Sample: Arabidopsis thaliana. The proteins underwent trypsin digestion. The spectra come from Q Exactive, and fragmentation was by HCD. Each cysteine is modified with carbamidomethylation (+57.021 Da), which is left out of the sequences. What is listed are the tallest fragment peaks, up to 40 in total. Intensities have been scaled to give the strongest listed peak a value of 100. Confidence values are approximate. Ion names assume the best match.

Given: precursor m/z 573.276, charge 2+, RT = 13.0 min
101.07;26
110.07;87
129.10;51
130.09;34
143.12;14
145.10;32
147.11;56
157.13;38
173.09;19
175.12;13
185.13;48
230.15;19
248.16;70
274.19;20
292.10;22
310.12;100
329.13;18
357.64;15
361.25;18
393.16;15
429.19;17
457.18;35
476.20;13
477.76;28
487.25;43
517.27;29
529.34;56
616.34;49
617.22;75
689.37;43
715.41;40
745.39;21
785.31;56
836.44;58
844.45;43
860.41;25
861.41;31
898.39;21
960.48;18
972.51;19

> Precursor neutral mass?
Neutral mass = 2 × (m/z − 1.00728) = 1144.537 Da.

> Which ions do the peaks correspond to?
147.11 is y1 +K; 248.16 is y2 +T; 361.25 is y3 +L; 529.34 is y5 +PA; 689.37 is y6 +C; 836.44 is y7 +F; 487.25 is y8^2 +H; 310.12 is b3 +DGH; 457.18 is b4 +F; 617.22 is b5 +C; 357.64 is b6^2 +P; 785.31 is b7 +A; 393.16 is b7^2; 898.39 is b8 +L; 129.10 is y1-H2O; 130.09 is y1-NH3; 230.15 is y2-H2O; 292.10 is b3-H2O; 429.19 is a4; 157.13 is internal AL-CO; 185.13 is internal AL; 329.13 is internal CPA; 476.20 is internal FCPA; 110.07 is imm. H

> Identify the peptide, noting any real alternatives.
DGHFCPALTK (near certain, 99%)

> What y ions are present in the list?
y1, y2, y3, y5, y6, y7 and y8.